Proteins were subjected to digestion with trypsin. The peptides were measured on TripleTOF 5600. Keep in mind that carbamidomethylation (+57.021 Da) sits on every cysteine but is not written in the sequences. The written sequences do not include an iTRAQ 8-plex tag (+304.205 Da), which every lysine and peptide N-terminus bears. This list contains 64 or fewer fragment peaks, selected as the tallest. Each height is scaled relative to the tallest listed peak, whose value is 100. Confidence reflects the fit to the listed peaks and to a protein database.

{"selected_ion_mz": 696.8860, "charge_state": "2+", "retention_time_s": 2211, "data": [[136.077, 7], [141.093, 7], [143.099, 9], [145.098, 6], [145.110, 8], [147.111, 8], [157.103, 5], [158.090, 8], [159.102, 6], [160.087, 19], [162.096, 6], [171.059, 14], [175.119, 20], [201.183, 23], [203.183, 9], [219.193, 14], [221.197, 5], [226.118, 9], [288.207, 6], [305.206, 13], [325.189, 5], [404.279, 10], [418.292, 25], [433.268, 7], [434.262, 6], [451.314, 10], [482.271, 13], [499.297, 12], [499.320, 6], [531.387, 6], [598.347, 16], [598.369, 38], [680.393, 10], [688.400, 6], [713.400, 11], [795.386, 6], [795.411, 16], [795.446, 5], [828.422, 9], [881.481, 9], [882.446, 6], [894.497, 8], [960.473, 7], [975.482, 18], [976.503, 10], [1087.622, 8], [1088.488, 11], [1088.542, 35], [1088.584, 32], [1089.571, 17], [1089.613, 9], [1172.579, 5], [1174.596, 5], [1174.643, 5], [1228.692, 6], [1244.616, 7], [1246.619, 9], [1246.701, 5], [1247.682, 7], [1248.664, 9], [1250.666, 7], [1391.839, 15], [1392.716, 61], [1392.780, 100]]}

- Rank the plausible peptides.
  LFDDVPQVR
Posterior probability: 99%
Other possibilities: none

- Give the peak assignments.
  1392.780 = precursor+, 598.369 = y5+, 418.292 = b1+, 175.119 = y1+, 975.482 = y8+, 795.411 = b4+, 482.271 = y4-NH3+, 499.297 = y4+, 713.400 = y6+, 680.393 = b3+, 828.422 = y7+, 894.497 = b5+, 158.090 = y1-NH3+, 325.189 = int VPQ

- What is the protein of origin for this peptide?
  Dynein axonemal assembly factor 5 (Dnaaf5, B9EJR8), residues 252 to 260.

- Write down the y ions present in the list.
  y1, y4, y5, y6, y7 and y8.